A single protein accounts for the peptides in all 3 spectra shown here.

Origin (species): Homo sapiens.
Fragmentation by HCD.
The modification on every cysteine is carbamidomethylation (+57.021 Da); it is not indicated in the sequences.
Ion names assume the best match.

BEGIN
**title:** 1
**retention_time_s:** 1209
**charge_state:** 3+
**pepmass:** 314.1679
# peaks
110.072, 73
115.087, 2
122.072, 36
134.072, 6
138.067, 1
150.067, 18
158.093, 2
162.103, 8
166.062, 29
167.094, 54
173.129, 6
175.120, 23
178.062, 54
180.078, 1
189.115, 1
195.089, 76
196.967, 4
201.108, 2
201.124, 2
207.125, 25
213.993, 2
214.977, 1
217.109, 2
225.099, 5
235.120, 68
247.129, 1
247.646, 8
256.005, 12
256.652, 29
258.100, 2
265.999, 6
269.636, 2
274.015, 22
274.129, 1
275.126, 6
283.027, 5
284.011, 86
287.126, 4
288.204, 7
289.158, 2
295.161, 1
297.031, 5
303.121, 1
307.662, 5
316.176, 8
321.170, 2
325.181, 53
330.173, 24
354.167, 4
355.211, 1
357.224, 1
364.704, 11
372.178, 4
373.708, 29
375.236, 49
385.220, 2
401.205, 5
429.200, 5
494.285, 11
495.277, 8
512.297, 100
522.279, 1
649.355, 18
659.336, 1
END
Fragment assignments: y1 +R (175.120), y2 +I (288.204), y3 +S (375.236), y4 +H (512.297), y4(2+) (256.652), y5 +H (649.355), y5(2+) (325.181), y6(2+) +P (373.708), y7(3+) +H (295.161), b2 +GH (195.089), b4 +PH (429.200), y1-NH3 (158.093), y3-H2O (357.224), y4-H2O (494.285), y4-H2O(2+) (247.646), y5-H2O(2+) (316.176), y6-H2O(2+) (364.704), b3-H2O (274.129), a2 (167.094), a4 (401.205), internal SI-CO (173.129), internal SI (201.124), internal HP-CO (207.125), internal HS (225.099), internal HP (235.120), internal HH-CO (247.129), internal HH (275.126), internal HPH (372.178), imm(H) (110.072)
Possible identities:
1. GHPHHSIR [99%]

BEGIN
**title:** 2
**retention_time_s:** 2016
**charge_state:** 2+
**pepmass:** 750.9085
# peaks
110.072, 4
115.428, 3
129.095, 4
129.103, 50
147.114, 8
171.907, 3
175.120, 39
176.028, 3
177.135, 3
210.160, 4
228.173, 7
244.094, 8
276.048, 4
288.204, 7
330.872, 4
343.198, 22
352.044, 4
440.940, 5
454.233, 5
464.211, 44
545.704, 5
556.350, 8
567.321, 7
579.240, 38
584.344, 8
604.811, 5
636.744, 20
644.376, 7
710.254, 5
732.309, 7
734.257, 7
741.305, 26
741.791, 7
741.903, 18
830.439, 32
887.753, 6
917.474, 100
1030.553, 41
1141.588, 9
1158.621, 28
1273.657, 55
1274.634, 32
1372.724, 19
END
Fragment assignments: y1 +R (175.120), y2 +L (288.204), y5 +QEV (644.376), y7 +GE (830.439), y8 +S (917.474), y9 +L (1030.553), y10 +Q (1158.621), y11 +D (1273.657), y12 +V (1372.724), b2 +KV (228.173), b3 +D (343.198), b5 +QL (584.344), y10-NH3 (1141.588), b2-H2O (210.160), b4-NH3 (454.233), b5-NH3 (567.321), a5 (556.350), p-H2O(2+) (741.903), internal DQ (244.094)
Possible identities:
1. KVDQLSGEQEVLR [99%]

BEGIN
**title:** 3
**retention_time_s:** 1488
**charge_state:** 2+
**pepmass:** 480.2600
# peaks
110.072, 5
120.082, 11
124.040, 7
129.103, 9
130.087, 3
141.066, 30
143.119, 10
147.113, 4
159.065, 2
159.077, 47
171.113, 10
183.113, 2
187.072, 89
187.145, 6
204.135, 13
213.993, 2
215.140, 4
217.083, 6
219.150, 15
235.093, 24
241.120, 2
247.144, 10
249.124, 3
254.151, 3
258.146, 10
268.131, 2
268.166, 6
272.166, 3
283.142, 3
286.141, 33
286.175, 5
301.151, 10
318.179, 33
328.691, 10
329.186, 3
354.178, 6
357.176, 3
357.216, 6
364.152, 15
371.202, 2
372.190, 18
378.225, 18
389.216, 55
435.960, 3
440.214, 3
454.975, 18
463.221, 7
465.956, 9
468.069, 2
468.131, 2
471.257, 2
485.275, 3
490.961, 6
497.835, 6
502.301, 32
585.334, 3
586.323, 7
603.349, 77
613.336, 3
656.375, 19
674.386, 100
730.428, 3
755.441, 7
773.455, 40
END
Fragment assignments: y1 +K (147.113), y2 +G (204.135), y3 +N (318.179), y4 +A (389.216), y5 +I (502.301), y6 +T (603.349), y7 +A (674.386), y8 +V (773.455), b2 +GE (187.072), b3 +V (286.141), b4 +A (357.176), y1-H2O (129.103), y1-NH3 (130.087), y3-NH3 (301.151), y4-H2O (371.202), y4-NH3 (372.190), y5-NH3 (485.275), y6-H2O (585.334), y6-NH3 (586.323), y7-H2O (656.375), y7-H2O(2+) (328.691), y7-NH3(2+) (329.186), y8-H2O (755.441), y8-H2O(2+) (378.225), b3-H2O (268.131), b5-H2O (440.214), a2 (159.077), a3 (258.146), p-H2O(2+) (471.257), internal VA-CO (143.119), internal VA (171.113), internal TI-CO (187.145), internal TI (215.140), internal ATI-H2O (268.166), internal ATI (286.175), internal ATIA (357.216)
Possible identities:
1. GEVATIANGK [90%]

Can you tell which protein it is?
C-Jun-amino-terminal kinase-interacting protein 3 (MAPK8IP3, Q9UPT6).

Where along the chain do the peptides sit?
KVDQLSGEQEVLR (447-459), GEVATIANGK (876-885), GHPHHSIR (1043-1050).

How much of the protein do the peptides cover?
Sequence coverage is 2% (31 of 1336 residues).